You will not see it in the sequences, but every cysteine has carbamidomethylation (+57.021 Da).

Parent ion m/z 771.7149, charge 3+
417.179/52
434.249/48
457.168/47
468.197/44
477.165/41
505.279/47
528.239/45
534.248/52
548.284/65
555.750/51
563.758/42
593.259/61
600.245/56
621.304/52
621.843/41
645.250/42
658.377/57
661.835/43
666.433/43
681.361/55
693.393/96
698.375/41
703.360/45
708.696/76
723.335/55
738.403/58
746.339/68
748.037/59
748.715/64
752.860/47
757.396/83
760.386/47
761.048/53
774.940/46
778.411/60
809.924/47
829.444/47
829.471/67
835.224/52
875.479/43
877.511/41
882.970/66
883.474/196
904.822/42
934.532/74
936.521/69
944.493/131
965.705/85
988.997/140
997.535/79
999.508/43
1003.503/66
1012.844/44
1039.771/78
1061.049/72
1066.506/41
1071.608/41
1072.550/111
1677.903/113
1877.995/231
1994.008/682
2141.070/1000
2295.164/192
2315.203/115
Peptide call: ATFDNSEYSKLIDYYVKEK
Estimated confidence: probable, 90%
PTMs: none | Bond coverage: 8 of 18 | Order not shown by the fragments: A1-T2, D4-N5, S9-I12, Y14-K19
Assignments:
417.179/52 <b4-H2O>
434.249/48 <unknown>
457.168/47 <unknown>
468.197/44 <unknown>
477.165/41 <unknown>
505.279/47 <unknown>
528.239/45 <unknown>
534.248/52 <unknown>
548.284/65 <unknown>
555.750/51 <unknown>
563.758/42 <unknown>
593.259/61 <unknown>
600.245/56 <unknown>
621.304/52 <unknown>
621.843/41 <unknown>
645.250/42 <unknown>
658.377/57 <unknown>
661.835/43 <unknown>
666.433/43 <unknown>
681.361/55 <unknown>
693.393/96 <y11^2>
698.375/41 <unknown>
703.360/45 <unknown>
708.696/76 <unknown>
723.335/55 <unknown>
738.403/58 <unknown>
746.339/68 <unknown>
748.037/59 <unknown>
748.715/64 <unknown>
752.860/47 <unknown>
757.396/83 <unknown>
760.386/47 <unknown>
761.048/53 <unknown>
774.940/46 <y12^2>
778.411/60 <unknown>
809.924/47 <unknown>
829.444/47 <y6>
829.471/67 <unknown>
835.224/52 <unknown>
875.479/43 <unknown>
877.511/41 <unknown>
882.970/66 <y14^2>
883.474/196 <unknown>
904.822/42 <unknown>
934.532/74 <unknown>
936.521/69 <unknown>
944.493/131 <y7>
965.705/85 <unknown>
988.997/140 <y16-NH3^2>
997.535/79 <unknown>
999.508/43 <unknown>
1003.503/66 <unknown>
1012.844/44 <unknown>
1039.771/78 <unknown>
1061.049/72 <unknown>
1066.506/41 <unknown>
1071.608/41 <unknown>
1072.550/111 <unknown>
1677.903/113 <y13>
1877.995/231 <unknown>
1994.008/682 <y16>
2141.070/1000 <y17>
2295.164/192 <unknown>
2315.203/115 <unknown>

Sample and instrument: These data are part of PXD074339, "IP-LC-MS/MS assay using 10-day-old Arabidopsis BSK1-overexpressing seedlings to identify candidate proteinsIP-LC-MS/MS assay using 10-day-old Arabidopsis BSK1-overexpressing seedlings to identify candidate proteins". The biological material was derived from Arabidopsis thaliana. The sample: material: seedlings; time: 10 days; extract: anti-GFP immunoprecipitation. Enzyme: trypsin. The instrument in this experiment was timsTOF Pro; ions were fragmented by CID.